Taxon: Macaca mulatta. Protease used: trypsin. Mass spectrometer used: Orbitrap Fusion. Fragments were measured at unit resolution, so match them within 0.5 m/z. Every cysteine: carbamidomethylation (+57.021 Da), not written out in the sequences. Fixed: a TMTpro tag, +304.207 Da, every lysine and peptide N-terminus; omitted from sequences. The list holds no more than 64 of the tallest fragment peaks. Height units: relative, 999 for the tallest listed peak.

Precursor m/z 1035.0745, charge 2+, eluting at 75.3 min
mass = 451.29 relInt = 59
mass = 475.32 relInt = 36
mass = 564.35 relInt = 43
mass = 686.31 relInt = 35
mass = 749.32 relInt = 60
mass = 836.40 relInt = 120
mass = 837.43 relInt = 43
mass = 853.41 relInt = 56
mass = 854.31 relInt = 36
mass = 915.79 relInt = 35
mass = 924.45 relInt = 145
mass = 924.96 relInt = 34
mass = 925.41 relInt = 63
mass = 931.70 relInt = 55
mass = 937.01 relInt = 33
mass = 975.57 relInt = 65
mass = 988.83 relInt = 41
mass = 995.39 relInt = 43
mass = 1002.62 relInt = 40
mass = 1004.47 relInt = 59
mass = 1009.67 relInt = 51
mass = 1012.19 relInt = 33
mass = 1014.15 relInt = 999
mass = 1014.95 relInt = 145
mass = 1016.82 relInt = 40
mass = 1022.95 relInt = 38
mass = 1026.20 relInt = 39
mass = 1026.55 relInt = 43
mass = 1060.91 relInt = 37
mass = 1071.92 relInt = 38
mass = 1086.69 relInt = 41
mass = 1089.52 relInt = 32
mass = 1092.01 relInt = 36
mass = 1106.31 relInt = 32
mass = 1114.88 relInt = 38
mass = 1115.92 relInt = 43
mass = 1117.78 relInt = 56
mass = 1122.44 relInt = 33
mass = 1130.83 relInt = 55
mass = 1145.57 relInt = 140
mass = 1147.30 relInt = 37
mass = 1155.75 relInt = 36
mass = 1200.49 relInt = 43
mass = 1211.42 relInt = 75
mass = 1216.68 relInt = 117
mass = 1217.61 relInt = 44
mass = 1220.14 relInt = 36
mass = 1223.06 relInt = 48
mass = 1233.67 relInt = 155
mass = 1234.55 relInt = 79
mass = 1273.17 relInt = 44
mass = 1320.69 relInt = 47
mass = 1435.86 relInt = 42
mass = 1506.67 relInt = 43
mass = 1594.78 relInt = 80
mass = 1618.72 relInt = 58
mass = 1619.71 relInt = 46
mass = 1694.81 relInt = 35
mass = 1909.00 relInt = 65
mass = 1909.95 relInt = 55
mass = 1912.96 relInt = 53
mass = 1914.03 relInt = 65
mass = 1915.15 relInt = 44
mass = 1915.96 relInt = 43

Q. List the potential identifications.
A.
* AVCNSPVIACELK: 99%

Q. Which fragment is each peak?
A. 451.29 y(1), 564.35 y(2), 853.41 y(4), 924.45 y(5), 1233.67 y(8), 1320.69 y(9), 1594.78 y(11), 475.32 b(2), 749.32 b(4), 836.40 b(5), 1145.57 b(8), 1618.72 b(12), 1004.47 a(7), 1216.68 b(9) or y(8)-NH3, 1026.20 prec-H2O²⁺, 837.43 b(5) iso1, 854.31 y(4) iso1, 1234.55 y(8) iso1, 1619.71 b(12) iso1

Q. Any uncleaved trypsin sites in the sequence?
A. Missed cleavages: none.

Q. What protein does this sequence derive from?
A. Inactive ribonuclease-like protein 10 (RNASE10, F6T0X8), residues 205 to 217; the same sequence is also encoded elsewhere (other genes: 1).

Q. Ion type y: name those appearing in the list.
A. y1, y2, y4, y5, y8, y9 and y11.

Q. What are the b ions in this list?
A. b2, b4, b5, b8 and b12.